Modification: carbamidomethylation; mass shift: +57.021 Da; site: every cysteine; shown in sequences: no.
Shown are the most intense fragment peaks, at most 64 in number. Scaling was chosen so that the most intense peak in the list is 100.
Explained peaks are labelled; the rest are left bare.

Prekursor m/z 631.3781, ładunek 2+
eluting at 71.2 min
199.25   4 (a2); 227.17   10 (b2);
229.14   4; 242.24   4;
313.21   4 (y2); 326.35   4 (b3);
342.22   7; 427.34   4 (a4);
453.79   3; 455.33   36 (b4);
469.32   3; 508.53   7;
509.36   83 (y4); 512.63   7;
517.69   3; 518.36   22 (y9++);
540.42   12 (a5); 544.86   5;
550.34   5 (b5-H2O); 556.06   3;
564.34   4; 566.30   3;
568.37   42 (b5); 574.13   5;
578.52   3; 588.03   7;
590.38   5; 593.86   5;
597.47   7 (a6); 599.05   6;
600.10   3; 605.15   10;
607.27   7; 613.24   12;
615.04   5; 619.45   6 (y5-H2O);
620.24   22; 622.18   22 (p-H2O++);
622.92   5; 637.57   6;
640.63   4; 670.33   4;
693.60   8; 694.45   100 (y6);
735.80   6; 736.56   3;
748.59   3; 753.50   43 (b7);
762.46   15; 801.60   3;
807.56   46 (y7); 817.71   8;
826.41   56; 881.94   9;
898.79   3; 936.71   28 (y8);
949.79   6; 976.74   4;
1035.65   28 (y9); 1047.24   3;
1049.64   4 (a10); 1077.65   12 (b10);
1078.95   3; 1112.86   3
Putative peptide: IIVEIGQPVQR[+10.0083] (99%)
Mods: a heavy SILAC label on R11
Theoretical neutral mass: 1260.7429 Da
Explained intensity: 64%
Cleavages seen: 7 of 10
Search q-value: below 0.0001
Order not fixed by the main ion series: G6-Q7, P8-V9

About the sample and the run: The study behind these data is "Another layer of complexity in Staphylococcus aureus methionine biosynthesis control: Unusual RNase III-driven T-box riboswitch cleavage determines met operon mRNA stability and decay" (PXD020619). Species sampled: Staphylococcus aureus subsp. aureus str. Newman. Proteins were digested with trypsin. Which fragmentation method? CID. MS2 resolution: low (0.5 m/z tolerance).